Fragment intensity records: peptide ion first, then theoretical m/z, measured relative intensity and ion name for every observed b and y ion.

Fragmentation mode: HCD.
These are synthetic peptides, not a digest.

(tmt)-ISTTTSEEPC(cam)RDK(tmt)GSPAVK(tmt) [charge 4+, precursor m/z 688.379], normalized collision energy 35
322.221 [9] = y4^2
343.254 [27] = b1
376.276 [34] = y1
430.286 [9] = b2
472.629 [2] = y9^3
475.344 [20] = y2
531.334 [10] = b3
546.381 [10] = y3
558.324 [100] = y11^3
572.876 [45] = y7^2
601.338 [68] = y12^3
630.390 [12] = y8^2
632.382 [17] = b4
643.434 [45] = y4
655.344 [6] = b13^3
673.363 [8] = y14^3
674.351 [7] = b14^3
703.361 [23] = b15^3
707.045 [4] = y15^3
730.466 [5] = y5
733.429 [17] = b5
735.712 [2] = b16^3
740.728 [6] = y16^3
746.369 [6] = b11^2
759.391 [18] = b17^3
774.411 [6] = y17^3
787.488 [9] = y6
792.414 [10] = b18^3
803.421 [50] = y18^3
803.883 [24] = b12^2
820.461 [14] = b6
836.982 [24] = y11^2
901.503 [6] = y12^2
949.504 [41] = b7
966.025 [3] = y13^2
982.512 [2] = b13^2
1009.541 [9] = y14^2
1054.538 [4] = b15^2
1060.065 [8] = y15^2
1078.547 [41] = b8
1110.588 [5] = y16^2
1161.112 [2] = y17^2
1204.628 [9] = y18^2

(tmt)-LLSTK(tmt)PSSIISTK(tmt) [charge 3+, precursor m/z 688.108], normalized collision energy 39
343.254 [100] = b1
376.276 [50] = y1
456.338 [52] = b2
477.323 [35] = y2
501.342 [91] = b5^2
531.324 [5] = y8^2
543.370 [28] = b3
549.868 [4] = b6^2
564.355 [95] = y3
593.384 [22] = b7^2
636.900 [67] = b8^2
644.418 [19] = b4
677.440 [73] = y4
693.442 [54] = b9^2
709.953 [18] = y9^2
749.984 [30] = b10^2
760.477 [13] = y10^2
790.524 [18] = y5
793.500 [15] = b11^2
803.993 [41] = y11^2
844.024 [6] = b12^2
860.535 [44] = y12^2
877.556 [18] = y6
964.588 [9] = y7
1001.676 [11] = b5
1061.640 [79] = y8
1272.793 [3] = b8
1385.877 [3] = b9
1498.961 [3] = b10

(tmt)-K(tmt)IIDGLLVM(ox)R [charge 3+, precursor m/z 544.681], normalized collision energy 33
175.119 [26] = y1
294.218 [17] = b1^2
350.760 [24] = b2^2
407.302 [30] = b3^2
421.223 [3] = y3
464.815 [100] = b4^2
493.326 [11] = b5^2
549.868 [47] = b6^2
606.410 [70] = b7^2
655.944 [33] = b8^2
704.412 [19] = y6
729.462 [5] = b9^2
819.439 [5] = y7
932.523 [2] = y8

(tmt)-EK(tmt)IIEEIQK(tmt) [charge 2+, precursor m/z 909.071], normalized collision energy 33
359.213 [18] = b1
376.276 [100] = y1
504.334 [54] = y2
600.866 [17] = b6^2
617.418 [35] = y3
657.408 [14] = b7^2
716.471 [55] = b2
721.437 [16] = b8^2
729.968 [40] = y8^2
746.461 [32] = y4
829.555 [36] = b3
875.504 [25] = y5
942.639 [21] = b4
988.588 [30] = y6
1071.681 [33] = b5
1101.672 [14] = y7
1200.724 [40] = b6
1313.808 [26] = b7

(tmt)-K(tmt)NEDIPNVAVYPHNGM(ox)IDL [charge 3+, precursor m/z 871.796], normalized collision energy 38
247.129 [1] = y2
294.218 [1] = b1^2
351.239 [1] = b2^2
415.760 [4] = b3^2
473.274 [100] = b4^2
529.816 [19] = b5^2
578.342 [6] = b6^2
587.428 [2] = b1
635.364 [36] = b7^2
684.898 [22] = b8^2
720.417 [32] = b9^2
769.951 [12] = b10^2
815.372 [1] = y7
851.482 [3] = b11^2
912.424 [3] = y8
945.541 [20] = b4
1058.625 [7] = b5
1269.720 [1] = b7

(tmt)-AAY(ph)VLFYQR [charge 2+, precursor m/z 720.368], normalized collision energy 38
175.119 [100] = y1
301.207 [63] = b1
303.178 [27] = y2
372.244 [34] = b2
466.241 [36] = y3
613.309 [19] = y4
615.274 [37] = b3
714.343 [55] = b4
726.393 [10] = y5
825.462 [7] = y6
827.427 [57] = b5
974.495 [23] = b6
1068.491 [4] = y7
1137.558 [5] = b7
1139.529 [13] = y8
1265.617 [11] = b8

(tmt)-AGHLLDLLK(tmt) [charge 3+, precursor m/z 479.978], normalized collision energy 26
248.147 [19] = b3^2
301.726 [1] = y3^2
304.690 [49] = b4^2
358.229 [2] = b2
361.232 [18] = b5^2
376.276 [39] = y1
418.745 [100] = b6^2
475.287 [23] = b7^2
489.360 [44] = y2
495.288 [44] = b3
531.829 [4] = b8^2
602.444 [23] = y3
608.372 [12] = b4
717.471 [45] = y4
721.456 [1] = b5
830.555 [16] = y5
836.483 [3] = b6

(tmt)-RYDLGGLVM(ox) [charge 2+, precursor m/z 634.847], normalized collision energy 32
166.053 [54] = y1
265.122 [27] = y2
378.206 [2] = y3
386.271 [5] = b1
389.226 [3] = b4^2
417.737 [4] = b5^2
446.248 [27] = b6^2
502.790 [100] = b7^2
549.335 [1] = b2
552.324 [94] = b8^2
605.333 [5] = y6
664.362 [26] = b3
777.446 [5] = b4
834.467 [5] = b5
891.489 [29] = b6
1004.573 [67] = b7
1103.641 [24] = b8

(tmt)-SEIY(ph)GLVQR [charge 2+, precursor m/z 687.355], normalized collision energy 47
175.119 [100] = y1
303.178 [22] = y2
317.202 [29] = b1
402.246 [7] = y3
446.245 [79] = b2
515.330 [6] = y4
559.329 [47] = b3
572.352 [13] = y5
802.359 [22] = b4
815.381 [3] = y6
859.380 [37] = b5
928.465 [3] = y7
972.464 [4] = b6

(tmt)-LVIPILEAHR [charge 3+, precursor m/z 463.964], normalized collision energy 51
156.593 [1] = y2^2
175.119 [29] = y1
312.178 [4] = y2
343.254 [96] = b1
383.215 [11] = y3
442.323 [100] = b2
512.258 [6] = y4
555.407 [35] = b3
625.342 [8] = y5
738.426 [2] = y6

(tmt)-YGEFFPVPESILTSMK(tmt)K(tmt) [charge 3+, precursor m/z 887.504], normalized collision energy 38
367.270 [1] = y2^2
376.276 [20] = y1
393.234 [15] = b1
432.791 [2] = y3^2
450.255 [10] = b2
476.307 [5] = y4^2
526.831 [7] = y5^2
579.298 [69] = b3
583.373 [8] = y6^2
639.915 [3] = y7^2
683.431 [7] = y8^2
726.366 [93] = b4
733.534 [13] = y2
747.952 [2] = y9^2
796.478 [28] = y10^2
846.013 [1] = y11^2
864.574 [10] = y3
873.434 [100] = b5
894.539 [3] = y12^2
951.606 [19] = y4
970.487 [16] = b6
1052.654 [26] = y5
1069.556 [37] = b7
1165.738 [20] = y6
1278.822 [4] = y7
1295.651 [2] = b9
1365.854 [6] = y8
1382.683 [3] = b10
1494.897 [3] = y9
1591.949 [21] = y10
1691.018 [1] = y11
1788.071 [3] = y12

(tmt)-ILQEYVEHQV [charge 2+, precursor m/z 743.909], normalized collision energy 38
118.086 [2] = y1
246.145 [11] = y2
343.254 [38] = b1
383.204 [28] = y3
456.338 [31] = b2
512.246 [5] = y4
584.397 [31] = b3
611.315 [1] = y5
621.340 [23] = b8^2
685.369 [6] = b9^2
713.440 [100] = b4
774.378 [1] = y6
876.503 [85] = b5
975.571 [54] = b6
1104.614 [80] = b7
1144.563 [1] = y9
1241.673 [3] = b8

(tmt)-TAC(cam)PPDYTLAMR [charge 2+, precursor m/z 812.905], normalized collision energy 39
175.119 [61] = y1
306.159 [8] = y2
331.218 [59] = b1
377.197 [11] = y3
402.255 [48] = b2
483.739 [5] = y8^2
490.281 [7] = y4
532.266 [6] = y9^2
562.286 [100] = b3
591.328 [8] = y5
659.338 [7] = b4
754.392 [97] = y6
869.419 [8] = y7
871.418 [45] = b6
966.471 [20] = y8
1034.481 [8] = b7
1063.524 [62] = y9
1135.529 [10] = b8
1223.555 [17] = y10
1294.592 [17] = y11
1450.691 [7] = b11

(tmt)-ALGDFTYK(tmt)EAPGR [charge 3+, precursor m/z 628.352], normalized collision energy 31
175.119 [14] = y1
301.207 [10] = b1
329.193 [10] = y3
400.230 [30] = y4
414.291 [5] = b2
443.769 [3] = y6^2
471.313 [2] = b3
525.301 [5] = y7^2
529.273 [4] = y5
586.340 [60] = b4
649.359 [100] = y9^2
677.892 [14] = b8^2
706.872 [2] = y10^2
733.408 [6] = b5
735.383 [11] = y11^2
742.414 [54] = b9^2
777.932 [43] = b10^2
791.925 [18] = y12^2
826.458 [3] = b11^2
834.456 [6] = b6
854.969 [19] = b12^2
886.531 [2] = y6
1049.594 [2] = y7